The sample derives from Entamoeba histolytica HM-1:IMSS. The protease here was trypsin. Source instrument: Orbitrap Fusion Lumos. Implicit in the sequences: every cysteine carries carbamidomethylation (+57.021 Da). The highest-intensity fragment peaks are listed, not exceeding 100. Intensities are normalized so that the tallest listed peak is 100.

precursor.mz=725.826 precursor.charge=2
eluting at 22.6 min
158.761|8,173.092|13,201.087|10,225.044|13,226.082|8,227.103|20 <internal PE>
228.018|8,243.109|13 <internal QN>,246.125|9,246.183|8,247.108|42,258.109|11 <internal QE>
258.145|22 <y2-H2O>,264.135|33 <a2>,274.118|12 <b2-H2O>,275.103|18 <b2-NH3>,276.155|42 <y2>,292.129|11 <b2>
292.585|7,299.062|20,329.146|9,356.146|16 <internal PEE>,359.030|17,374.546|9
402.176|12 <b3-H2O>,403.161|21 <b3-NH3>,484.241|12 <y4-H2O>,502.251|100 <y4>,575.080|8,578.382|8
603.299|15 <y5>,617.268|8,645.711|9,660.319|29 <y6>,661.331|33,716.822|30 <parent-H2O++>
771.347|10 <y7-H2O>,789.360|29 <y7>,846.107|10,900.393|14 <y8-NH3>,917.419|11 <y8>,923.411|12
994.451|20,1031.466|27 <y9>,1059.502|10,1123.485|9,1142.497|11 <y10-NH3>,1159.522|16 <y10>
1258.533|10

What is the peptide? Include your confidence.
QYQNQEGTPEEK (confidence 0.99)

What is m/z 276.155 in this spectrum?
The peak at m/z 276.155 is y2: the last 2 residues (EK), charge 1+.

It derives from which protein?
Uncharacterized protein (EHI_146110, C4M3Q5), residues 175 to 186.

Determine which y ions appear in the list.
y2, y4, y5, y6, y7, y8, y9 and y10.